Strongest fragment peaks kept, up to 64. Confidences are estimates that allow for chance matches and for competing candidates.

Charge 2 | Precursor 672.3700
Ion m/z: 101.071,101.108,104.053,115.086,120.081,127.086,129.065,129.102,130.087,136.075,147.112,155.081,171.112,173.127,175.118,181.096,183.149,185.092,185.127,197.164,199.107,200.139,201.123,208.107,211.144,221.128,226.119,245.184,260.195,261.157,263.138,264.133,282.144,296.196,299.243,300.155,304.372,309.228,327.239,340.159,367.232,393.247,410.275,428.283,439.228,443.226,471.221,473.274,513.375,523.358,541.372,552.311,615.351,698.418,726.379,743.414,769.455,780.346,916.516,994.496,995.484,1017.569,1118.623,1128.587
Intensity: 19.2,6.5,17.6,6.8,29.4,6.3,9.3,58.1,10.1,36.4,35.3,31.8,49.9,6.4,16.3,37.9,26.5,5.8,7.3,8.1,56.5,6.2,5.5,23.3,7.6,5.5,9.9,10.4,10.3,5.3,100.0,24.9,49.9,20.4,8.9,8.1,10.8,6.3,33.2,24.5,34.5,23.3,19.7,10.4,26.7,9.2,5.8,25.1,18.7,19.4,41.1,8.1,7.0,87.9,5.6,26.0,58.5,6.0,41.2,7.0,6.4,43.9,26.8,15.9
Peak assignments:
101.07 a(2)
101.11 Imm-K
120.08 Imm-F
129.07 b(2)
129.10 y(1)-H2O
130.09 y(1)-NH3
147.11 y(1)
208.11 b(3)-H2O
226.12 b(3)
260.20 y(2)
282.14 internal PTT-H2O
300.16 internal PTT
340.16 internal PNQ
439.23 internal PNQV
552.31 internal PNQVI
698.42 y(6)
769.46 y(7)
916.52 y(8)
1017.57 y(9)
1118.62 y(10)
Possible identities:
- GAPTTFAPNQVIK - secure, 99%
Mods: none
Elemental formula: C61H98N16O18
Monoisotopic mass: 1342.7245 Da
Measured neutral mass: 1342.725 Da
Stretches of unproven order: G1-A2, P8-V11

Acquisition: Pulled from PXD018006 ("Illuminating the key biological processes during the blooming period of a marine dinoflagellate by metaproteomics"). This one is from Prorocentrum donghaiense. Sample details: material: cells (field phytoplankton); setting: coastal sea, dinoflagellate bloom area; extract: tryptic peptides, high-pH reversed-phase fraction. Digestion: trypsin. Instrument = Q Exactive HF; fragmentation = HCD.